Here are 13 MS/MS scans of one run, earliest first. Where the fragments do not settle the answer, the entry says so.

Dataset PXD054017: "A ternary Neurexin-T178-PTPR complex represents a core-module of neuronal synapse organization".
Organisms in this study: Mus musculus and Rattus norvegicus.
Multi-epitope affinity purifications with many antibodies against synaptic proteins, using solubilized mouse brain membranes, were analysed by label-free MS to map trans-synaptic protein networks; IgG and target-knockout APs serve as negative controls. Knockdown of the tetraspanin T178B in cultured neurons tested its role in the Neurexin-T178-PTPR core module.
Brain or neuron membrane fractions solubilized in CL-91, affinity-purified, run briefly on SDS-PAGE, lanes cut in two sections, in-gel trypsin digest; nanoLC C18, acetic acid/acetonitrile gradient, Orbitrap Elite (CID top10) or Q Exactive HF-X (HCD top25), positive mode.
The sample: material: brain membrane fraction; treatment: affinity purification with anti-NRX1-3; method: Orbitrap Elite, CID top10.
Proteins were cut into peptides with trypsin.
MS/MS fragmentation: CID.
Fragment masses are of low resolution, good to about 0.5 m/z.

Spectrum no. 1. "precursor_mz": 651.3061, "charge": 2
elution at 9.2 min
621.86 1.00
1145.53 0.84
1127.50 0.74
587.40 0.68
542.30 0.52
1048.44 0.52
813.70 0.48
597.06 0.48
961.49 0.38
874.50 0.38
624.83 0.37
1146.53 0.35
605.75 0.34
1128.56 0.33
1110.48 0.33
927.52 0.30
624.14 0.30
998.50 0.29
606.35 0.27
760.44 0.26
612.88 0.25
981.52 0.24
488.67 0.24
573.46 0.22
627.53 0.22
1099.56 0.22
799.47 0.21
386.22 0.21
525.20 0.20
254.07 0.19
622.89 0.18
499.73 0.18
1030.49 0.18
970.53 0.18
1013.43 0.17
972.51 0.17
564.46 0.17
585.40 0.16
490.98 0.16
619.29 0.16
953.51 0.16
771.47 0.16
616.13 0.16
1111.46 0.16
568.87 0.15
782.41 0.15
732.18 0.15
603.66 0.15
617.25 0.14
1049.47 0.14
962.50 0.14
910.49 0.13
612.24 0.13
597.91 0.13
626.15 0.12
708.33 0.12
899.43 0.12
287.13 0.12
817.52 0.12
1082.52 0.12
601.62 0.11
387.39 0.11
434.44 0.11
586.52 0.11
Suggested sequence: RPSSGGPC[+57.0215]QAER [99%]
Explained peaks:
- 760.44: y6
- 817.52: y7
- 874.50: y8
- 961.49: y9
- 1048.44: y10
- 1145.53: y11
- 573.46: y11++
- 254.07: b2
- 542.30: b6
- 799.47: b8
- 927.52: b9
- 998.50: b10
- 1127.50: b11
- 1030.49: y10-H2O
- 782.41: b8-NH3
- 910.49: b9-NH3
- 981.52: b10-NH3
- 1110.48: b11-NH3
- 899.43: a9
- 970.53: a10
- 1099.56: a11
- 525.20: b6-NH3 or y10++
- 564.46: b11++ or y11-H2O++
- 962.50: y9 isotope
- 1049.47: y10 isotope
- 1111.46: b11-NH3 isotope
- 1128.56: b11 isotope
- 1146.53: y11 isotope

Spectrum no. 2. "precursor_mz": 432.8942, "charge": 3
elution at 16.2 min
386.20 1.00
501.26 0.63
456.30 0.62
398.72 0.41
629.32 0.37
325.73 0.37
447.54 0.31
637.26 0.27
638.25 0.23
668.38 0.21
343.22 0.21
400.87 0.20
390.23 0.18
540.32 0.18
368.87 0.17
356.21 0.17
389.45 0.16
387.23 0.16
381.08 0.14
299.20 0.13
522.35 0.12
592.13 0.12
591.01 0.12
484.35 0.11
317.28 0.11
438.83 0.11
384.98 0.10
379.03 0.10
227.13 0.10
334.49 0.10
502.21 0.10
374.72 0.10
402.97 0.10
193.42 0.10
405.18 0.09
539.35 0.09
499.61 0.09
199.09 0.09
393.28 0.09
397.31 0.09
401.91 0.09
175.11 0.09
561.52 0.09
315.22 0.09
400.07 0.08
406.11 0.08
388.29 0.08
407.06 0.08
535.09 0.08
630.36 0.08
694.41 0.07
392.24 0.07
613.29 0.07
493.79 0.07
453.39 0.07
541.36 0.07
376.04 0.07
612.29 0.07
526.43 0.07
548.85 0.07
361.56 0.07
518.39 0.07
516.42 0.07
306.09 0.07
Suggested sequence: KGLGPSQQDPNR [99%]
Organism: Mus musculus
Explained peaks:
- 175.11: y1
- 386.20: y3
- 501.26: y4
- 629.32: y5
- 299.20: b3
- 356.21: b4
- 453.39: b5
- 227.13: b5++
- 540.32: b6
- 668.38: b7
- 398.72: b8++
- 456.30: b9++
- 612.29: y5-NH3
- 522.35: b6-H2O
- 325.73: b7-H2O++
- 387.23: y3 isotope
- 502.21: y4 isotope
- 541.36: b6 isotope
- 630.36: y5 isotope

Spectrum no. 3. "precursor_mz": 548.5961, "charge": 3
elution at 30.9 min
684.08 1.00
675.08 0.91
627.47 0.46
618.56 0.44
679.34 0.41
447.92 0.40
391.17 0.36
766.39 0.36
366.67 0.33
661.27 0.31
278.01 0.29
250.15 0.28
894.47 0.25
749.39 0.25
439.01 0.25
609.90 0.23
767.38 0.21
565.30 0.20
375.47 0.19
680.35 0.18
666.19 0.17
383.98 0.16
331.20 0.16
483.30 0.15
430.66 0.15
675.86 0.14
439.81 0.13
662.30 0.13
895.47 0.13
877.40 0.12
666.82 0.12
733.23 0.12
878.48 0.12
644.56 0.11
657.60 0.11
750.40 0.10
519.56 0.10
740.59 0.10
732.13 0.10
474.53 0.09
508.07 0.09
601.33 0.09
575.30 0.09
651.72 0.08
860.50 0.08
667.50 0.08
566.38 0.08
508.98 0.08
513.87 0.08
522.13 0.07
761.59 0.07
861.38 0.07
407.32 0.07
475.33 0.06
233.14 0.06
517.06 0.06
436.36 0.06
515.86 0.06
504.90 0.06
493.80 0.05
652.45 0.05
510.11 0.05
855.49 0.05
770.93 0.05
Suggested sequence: NYISNSAQSNGTLM[+15.9949]K [99%]
Explained peaks:
- 407.32: y3
- 565.30: y5
- 766.39: y7
- 383.98: y7++
- 894.47: y8
- 447.92: y8++
- 627.47: y12++
- 684.08: y13++
- 391.17: b3
- 877.40: y8-NH3
- 661.27: b6-H2O
- 366.67: b7-H2O++
- 430.66: b8-H2O++
- 666.82: b13-H2O++
- 250.15: a2
- 483.30: y9++ or b9++
- 679.34: y6 or b6
- 749.39: b14++ or y7-NH3
- 566.38: y5 isotope
- 767.38: y7 isotope
- 895.47: y8 isotope

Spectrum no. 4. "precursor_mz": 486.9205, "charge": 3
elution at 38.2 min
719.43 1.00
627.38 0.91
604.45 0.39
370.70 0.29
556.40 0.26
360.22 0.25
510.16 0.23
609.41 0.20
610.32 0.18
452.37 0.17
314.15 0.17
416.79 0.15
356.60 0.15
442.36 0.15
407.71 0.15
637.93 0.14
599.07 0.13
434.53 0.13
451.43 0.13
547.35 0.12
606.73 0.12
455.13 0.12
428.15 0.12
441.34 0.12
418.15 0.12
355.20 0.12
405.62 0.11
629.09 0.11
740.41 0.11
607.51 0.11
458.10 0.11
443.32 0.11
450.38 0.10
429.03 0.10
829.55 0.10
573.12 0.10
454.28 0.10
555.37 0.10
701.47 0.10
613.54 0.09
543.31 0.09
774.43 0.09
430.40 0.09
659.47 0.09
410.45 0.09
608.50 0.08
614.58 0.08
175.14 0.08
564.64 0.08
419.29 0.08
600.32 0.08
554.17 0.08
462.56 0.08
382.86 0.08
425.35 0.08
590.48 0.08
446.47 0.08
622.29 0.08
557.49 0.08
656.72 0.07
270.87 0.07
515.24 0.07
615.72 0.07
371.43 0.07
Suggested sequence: LAGEGQAIDGAELSK [99%]
Explained peaks:
- 547.35: y5
- 604.45: y6
- 719.43: y7
- 360.22: y7++
- 416.79: y8++
- 452.37: y9++
- 637.93: y13++
- 556.40: b6
- 627.38: b7
- 314.15: b7++
- 740.41: b8
- 370.70: b8++
- 613.54: b13++
- 656.72: b14++
- 428.15: b5 or b9++
- 609.41: y12++ or b7-H2O
- 557.49: b6 isotope

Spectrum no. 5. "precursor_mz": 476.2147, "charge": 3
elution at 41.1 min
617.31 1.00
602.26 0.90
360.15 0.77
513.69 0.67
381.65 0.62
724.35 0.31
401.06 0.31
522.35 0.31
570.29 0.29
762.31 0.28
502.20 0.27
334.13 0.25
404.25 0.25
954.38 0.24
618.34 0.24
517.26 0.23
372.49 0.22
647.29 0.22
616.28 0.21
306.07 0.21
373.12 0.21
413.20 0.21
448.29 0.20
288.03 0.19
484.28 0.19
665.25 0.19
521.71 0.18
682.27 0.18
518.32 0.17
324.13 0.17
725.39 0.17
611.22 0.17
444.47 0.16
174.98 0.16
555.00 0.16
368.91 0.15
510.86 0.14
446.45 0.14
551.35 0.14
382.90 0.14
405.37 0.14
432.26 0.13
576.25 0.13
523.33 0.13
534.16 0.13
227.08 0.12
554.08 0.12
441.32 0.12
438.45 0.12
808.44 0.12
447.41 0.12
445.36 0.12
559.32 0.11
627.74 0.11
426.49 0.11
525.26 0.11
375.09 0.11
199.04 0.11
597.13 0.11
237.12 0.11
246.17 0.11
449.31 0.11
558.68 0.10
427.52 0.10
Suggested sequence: DGDITYC[+57.0215]ELNAR [99%]
Explained peaks:
- 174.98: y1
- 246.17: y2
- 360.15: y3
- 237.12: y4++
- 602.26: y5
- 762.31: y6
- 381.65: y6++
- 513.69: y8++
- 570.29: y9++
- 627.74: y10++
- 288.03: b3
- 401.06: b4
- 502.20: b5
- 665.25: b6
- 413.20: b7++
- 954.38: b8
- 534.16: b9++
- 404.25: b7-H2O++

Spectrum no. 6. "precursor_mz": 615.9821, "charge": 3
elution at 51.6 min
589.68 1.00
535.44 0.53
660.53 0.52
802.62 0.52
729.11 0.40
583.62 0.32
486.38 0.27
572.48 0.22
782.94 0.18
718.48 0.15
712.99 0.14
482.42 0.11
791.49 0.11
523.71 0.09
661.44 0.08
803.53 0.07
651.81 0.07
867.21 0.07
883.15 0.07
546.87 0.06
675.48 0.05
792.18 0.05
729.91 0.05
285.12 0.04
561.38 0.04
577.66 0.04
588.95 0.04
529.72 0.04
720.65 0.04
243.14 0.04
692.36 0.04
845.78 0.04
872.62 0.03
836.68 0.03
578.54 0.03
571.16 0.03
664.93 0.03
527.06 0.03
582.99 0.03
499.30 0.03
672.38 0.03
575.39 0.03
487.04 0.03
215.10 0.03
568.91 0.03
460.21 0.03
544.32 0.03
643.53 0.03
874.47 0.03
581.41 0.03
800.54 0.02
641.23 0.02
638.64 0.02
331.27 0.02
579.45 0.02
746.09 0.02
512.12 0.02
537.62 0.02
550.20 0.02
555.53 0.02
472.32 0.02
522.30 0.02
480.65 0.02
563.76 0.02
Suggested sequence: LEFHNIETGIMTERR [99%]
Explained peaks:
- 331.27: y2
- 460.21: y3
- 561.38: y4
- 692.36: y5
- 482.42: y8++
- 546.87: y9++
- 660.53: y11++
- 729.11: y12++
- 486.38: y12+++
- 802.62: y13++
- 535.44: y13+++
- 243.14: b2
- 641.23: b5
- 572.48: y14-H2O+++
- 215.10: a2

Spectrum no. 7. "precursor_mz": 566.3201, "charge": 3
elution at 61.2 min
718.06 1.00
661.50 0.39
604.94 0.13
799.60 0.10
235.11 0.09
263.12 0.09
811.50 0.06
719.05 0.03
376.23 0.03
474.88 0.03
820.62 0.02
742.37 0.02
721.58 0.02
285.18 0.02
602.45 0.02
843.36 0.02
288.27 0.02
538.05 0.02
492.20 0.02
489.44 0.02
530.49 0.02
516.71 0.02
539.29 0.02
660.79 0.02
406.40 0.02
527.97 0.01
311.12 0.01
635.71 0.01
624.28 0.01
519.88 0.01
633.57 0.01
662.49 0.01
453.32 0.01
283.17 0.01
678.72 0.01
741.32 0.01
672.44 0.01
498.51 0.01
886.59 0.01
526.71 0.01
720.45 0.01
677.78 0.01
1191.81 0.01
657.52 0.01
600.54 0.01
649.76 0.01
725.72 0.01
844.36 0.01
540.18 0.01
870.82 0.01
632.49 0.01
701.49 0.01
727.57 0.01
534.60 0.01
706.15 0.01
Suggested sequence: VYIILFHPEQNVPK [99%]
Explained peaks:
- 811.50: y7
- 474.88: y8++
- 604.94: y10++
- 661.50: y11++
- 718.06: y12++
- 799.60: y13++
- 263.12: b2
- 376.23: b3
- 235.11: a2

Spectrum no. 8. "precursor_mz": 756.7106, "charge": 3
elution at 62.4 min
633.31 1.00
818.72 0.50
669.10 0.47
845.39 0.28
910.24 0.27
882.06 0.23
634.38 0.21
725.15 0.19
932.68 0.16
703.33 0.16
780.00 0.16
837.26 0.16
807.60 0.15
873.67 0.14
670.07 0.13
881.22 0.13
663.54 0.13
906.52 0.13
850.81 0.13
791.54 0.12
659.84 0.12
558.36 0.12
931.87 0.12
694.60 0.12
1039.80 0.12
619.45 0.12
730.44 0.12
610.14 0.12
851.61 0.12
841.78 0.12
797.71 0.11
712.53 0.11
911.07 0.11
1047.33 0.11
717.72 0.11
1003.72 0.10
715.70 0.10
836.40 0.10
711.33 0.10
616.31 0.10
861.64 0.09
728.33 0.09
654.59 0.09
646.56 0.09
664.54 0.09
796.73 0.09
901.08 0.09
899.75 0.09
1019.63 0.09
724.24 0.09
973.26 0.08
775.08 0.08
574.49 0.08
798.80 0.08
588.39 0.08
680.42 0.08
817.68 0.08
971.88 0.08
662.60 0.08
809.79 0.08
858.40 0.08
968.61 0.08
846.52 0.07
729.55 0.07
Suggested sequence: QNMAIYNPTM[+15.9949]GVSVLPPYEK [65%] or QNM[+15.9949]AIYNPTMGVSVLPPYEK [20%]
Explained peaks (top candidate):
- 633.31: y5
- 717.72: y13++
- 558.36: b5
- 619.45: b11++
- 712.53: b13++
- 818.72: b15++
- 669.10: y12++ or b12++
- 932.68: y8 or b8
- 634.38: y5 isotope

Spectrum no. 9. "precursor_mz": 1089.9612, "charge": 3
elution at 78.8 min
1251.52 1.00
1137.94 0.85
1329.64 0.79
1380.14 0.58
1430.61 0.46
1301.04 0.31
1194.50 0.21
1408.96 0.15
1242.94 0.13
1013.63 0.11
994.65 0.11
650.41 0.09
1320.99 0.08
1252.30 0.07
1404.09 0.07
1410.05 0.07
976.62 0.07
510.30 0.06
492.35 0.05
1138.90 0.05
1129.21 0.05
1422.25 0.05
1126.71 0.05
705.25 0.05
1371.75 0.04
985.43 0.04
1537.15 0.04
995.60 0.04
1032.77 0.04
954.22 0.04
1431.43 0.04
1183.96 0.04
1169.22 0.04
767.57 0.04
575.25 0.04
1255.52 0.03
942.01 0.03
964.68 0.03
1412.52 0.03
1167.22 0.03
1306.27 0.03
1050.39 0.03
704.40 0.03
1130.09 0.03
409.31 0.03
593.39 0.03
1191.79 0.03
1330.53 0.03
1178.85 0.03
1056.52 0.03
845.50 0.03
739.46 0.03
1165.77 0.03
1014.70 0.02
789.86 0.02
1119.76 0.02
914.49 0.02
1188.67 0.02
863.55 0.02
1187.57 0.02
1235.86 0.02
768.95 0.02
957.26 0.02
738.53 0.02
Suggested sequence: [-17.0265]-QPSITTGVNIPIITELAKPGKLPLVSVNQEK [90%]
Explained peaks:
- 704.40: y6
- 1013.63: y9
- 1126.71: y10
- 1408.96: y13
- 1032.77: y19++
- 1137.94: y21++
- 1194.50: y22++
- 1251.52: y23++
- 1301.04: y24++
- 1329.64: y25++
- 1380.14: y26++
- 1430.61: y27++
- 409.31: b4
- 510.30: b5
- 767.57: b8
- 994.65: b10
- 1320.99: y25-NH3++
- 492.35: b5-H2O
- 593.39: b6-H2O
- 650.41: b7-H2O
- 863.55: b9-H2O
- 739.46: a8
- 1014.70: y9 isotope
- 1410.05: y13 isotope

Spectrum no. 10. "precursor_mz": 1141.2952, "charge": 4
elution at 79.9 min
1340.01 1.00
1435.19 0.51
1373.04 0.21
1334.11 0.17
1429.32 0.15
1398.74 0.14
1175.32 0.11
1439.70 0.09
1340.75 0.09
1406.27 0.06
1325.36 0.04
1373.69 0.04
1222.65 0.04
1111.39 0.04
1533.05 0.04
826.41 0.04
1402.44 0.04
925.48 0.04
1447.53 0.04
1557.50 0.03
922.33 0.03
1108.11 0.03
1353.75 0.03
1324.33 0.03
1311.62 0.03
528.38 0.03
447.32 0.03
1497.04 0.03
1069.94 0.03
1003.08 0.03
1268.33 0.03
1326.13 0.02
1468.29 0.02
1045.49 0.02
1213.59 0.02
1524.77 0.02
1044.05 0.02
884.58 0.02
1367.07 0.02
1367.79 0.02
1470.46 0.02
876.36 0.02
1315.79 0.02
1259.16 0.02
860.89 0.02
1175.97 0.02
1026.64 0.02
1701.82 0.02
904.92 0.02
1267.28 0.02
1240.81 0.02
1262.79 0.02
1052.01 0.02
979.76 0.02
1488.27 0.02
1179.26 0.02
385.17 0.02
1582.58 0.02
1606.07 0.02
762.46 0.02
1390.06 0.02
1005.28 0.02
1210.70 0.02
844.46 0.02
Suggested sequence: FISVVPSNFIGHLSGLVFNGQPYMDQC[+57.0215]KDGDITYC[+57.0215]ELNAR [90%]
Explained peaks:
- 925.48: y7
- 1311.62: y11
- 1175.32: y19++
- 1447.53: y24++
- 1533.05: y26++
- 1340.01: y35+++
- 1373.04: y36+++
- 447.32: b4
- 884.58: b17++
- 1439.70: b38+++
- 528.38: b5-H2O
- 1334.11: y35-NH3+++ or y35-H2O+++

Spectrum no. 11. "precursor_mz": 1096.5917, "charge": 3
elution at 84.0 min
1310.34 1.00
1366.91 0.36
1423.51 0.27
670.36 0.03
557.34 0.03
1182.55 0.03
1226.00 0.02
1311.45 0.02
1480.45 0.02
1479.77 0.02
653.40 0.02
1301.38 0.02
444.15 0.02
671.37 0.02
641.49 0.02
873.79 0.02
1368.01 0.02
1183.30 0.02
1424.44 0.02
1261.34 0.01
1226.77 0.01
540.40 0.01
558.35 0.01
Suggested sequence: SNEIILPASGLVETELQLTFSLQYPHFLK [90%]
Explained peaks:
- 1182.55: y20++
- 1226.00: y21++
- 444.15: b4
- 557.34: b5
- 670.36: b6
- 558.35: b5 isotope
- 671.37: b6 isotope

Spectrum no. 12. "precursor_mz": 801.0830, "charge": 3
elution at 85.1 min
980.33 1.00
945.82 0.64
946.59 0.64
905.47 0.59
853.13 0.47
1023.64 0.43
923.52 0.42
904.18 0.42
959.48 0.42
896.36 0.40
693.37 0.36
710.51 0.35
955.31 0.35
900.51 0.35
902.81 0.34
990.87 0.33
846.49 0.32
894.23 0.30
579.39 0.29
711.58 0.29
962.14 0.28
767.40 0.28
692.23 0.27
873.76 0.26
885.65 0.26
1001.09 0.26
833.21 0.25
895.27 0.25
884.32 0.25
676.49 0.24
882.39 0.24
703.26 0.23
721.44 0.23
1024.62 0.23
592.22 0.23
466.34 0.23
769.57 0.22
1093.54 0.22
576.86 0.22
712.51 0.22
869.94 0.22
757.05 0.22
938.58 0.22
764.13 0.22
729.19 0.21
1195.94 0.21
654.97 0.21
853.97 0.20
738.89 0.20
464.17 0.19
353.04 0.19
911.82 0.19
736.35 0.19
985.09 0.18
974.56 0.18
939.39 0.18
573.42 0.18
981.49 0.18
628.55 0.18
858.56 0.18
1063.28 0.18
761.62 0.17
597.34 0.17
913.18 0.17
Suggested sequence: EQLILLGTLVDLLGDSEQEC[+57.0215]R [99%]
Organism: Mus musculus
Explained peaks:
- 464.17: y3
- 592.22: y4
- 721.44: y5
- 923.52: y7
- 980.33: y8
- 1093.54: y9
- 846.49: y15++
- 902.81: y16++
- 959.48: y17++
- 597.34: b5
- 710.51: b6
- 654.97: b12++
- 905.47: b17++
- 466.34: b4-H2O
- 579.39: b5-H2O
- 767.40: b7 or y13++

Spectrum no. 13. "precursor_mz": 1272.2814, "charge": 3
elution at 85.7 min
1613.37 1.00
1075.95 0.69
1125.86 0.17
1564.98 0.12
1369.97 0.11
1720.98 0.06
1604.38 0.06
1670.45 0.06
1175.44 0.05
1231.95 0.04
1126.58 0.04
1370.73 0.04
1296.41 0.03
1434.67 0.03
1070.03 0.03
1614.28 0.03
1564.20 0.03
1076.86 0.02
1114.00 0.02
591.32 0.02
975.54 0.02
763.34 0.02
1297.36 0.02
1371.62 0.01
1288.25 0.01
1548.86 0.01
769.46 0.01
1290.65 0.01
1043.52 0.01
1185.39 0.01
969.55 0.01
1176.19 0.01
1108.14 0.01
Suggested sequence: YVITNPPYEFELVPTDLIFC[+57.0215]LMQFDHNAGQSR [90%]
Explained peaks:
- 1125.86: y19++
- 1175.44: y20++
- 1231.95: y21++
- 1296.41: y22++
- 1369.97: y23++
- 1434.67: y24++
- 1564.20: y26++
- 1075.95: y27+++
- 591.32: b5
- 1126.58: b19++